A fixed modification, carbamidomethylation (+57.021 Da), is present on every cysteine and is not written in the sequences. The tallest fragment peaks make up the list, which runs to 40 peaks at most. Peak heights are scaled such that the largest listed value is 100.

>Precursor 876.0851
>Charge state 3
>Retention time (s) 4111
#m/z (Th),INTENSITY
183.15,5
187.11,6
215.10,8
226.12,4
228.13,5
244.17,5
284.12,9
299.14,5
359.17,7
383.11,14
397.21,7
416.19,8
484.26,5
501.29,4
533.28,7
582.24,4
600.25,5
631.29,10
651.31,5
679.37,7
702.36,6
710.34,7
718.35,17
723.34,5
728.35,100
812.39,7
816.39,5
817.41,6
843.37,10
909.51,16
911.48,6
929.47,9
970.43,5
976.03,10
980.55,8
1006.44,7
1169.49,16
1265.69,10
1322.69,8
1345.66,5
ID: FSVQAPGEIPFNGIYYDPPEEEK
Confidence in the match: 0.90
Competing matches: none found
Mods: none
Molecular formula: C122H172N26O39
Calculated mass: 2625.2275 Da
Mass error: +2.3 ppm
Explained intensity: 56%
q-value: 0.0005
Observed mass: 2625.233 Da
Order not shown by the fragments: F1-A5, P6-E8, P10-I14, P19-K23
Interpreted peaks: 187.11: int. SV, 226.12: int. APG, 228.13: int. VQ, 284.12: int. PGE, 359.17: int. PFN, 397.21: int. PGEI, 416.19: int. PFNG, 533.28: b5, 582.24: int. PPEEE, 631.29: y5, 710.34: y6-H2O, 728.35: y6, 816.39: b8, 843.37: y7, 929.47: b9, 1006.44: y8, 1169.49: y9
Probable second peptide in the scan: VDVNGPSTAPIYEFLK [z=2] - 215.10: b2, 909.51: y7, 980.55: y8, 1265.69: y11, 1322.69: y12

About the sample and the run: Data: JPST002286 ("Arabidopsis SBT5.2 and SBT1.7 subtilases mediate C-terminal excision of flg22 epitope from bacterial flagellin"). Sample conditions: organism: Arabidopsis thaliana; strain: Columbia; material: leaf apoplastic fluid; genotype: wild type; extract: Lys-C/trypsin digest. Digestion enzyme: trypsin. Instrument used: Q Exactive. Fragmentation used: HCD.